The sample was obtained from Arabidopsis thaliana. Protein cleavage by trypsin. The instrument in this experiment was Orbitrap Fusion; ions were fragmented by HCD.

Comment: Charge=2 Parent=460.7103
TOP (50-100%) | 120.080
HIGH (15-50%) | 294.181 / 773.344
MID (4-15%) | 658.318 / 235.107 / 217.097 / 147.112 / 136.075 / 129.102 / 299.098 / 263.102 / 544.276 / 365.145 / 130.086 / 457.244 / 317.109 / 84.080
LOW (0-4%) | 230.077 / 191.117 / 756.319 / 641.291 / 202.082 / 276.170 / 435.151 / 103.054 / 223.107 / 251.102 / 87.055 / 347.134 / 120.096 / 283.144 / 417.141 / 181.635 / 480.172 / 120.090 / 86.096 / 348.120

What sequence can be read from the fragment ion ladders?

With a charge of 2+, the precursor at m/z 460.7103 amounts to 919.406 Da as a neutral molecule.

From the C-terminus, the y series, with water plus one proton (19.018) as its origin:
y1 147.112: +128.094 = K
y2 294.181: +147.069 = F
y3 457.244: +163.063 = Y
y4 544.276: +87.032 = S
y5 658.318: +114.042 = N
y6 773.344: +115.026 = D
From the final y ion to the full peptide (MH+): 147.07 = F

This spectrum was matched to FDNSYFK, which has a computed mass of 919.408 Da.

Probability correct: 99%
Ion assignments: Imm-K-NH3 (84.080); Imm-N (87.055); Imm-F (120.080); y1-H2O (129.102); y1-NH3 (130.086); Imm-Y (136.075); y1 (147.112); internal NS (202.082); internal SY-CO (223.107); internal DN (230.077); a2 (235.107); internal SY (251.102); b2 (263.102); y2-H2O (276.170); y2 (294.181); internal DNS-H2O (299.098); internal DNS (317.109); internal NSY-H2O (347.134); internal NSY (365.145); y3 (457.244); internal DNSY (480.172); y4 (544.276); y5-NH3 (641.291); y5 (658.318); y6-NH3 (756.319); y6 (773.344)